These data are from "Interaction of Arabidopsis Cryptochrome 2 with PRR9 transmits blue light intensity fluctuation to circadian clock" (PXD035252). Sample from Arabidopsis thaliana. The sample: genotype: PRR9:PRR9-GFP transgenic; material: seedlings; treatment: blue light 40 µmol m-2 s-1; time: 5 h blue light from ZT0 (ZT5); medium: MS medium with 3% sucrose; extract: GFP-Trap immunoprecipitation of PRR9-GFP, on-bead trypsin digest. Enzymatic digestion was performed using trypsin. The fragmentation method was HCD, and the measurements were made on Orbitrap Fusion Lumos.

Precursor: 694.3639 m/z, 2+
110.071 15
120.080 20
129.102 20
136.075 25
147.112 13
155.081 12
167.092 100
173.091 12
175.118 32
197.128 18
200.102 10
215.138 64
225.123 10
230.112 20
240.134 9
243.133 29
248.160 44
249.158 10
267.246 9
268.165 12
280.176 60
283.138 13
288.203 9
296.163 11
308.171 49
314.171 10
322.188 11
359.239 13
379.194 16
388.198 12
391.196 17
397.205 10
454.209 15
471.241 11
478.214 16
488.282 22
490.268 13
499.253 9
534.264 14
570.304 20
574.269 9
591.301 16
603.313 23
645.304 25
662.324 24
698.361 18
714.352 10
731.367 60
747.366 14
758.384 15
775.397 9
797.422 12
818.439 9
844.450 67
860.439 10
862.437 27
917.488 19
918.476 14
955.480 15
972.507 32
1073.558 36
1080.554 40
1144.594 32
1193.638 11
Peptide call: H[+57.0215]LYVQVIDDTK (tentative); alternatively [+57.0215]-HLYVQVIDDTK (tentative)
These differ only in where the modification sits.
Precursor neutral mass: 1386.713 Da
Fragment ions for the first candidate:
  147.112 y1
  248.160 y2
  478.214 y4
  591.301 y5
  917.488 y8
  1080.554 y9
  1193.638 y10
  308.171 b2
  471.241 b3
  570.304 b4
  698.361 b5
  797.422 b6
  129.102 y1-18
  574.269 y5-17
  167.092 a1
  280.176 a2
  391.196 int. YVQ
  490.268 int. YVQV
  110.071 immonium H
  136.075 immonium Y
Probably mixed in: ELATQIQDEALR, 2+, precursor 693.86. Ions: y1 175.118, b2 243.133, y2 288.203, b3 314.171, y3 359.239, y4 488.282, y5 603.313, y6 731.367, y7 844.450, y8 972.507, y9 1073.558, y10 1144.594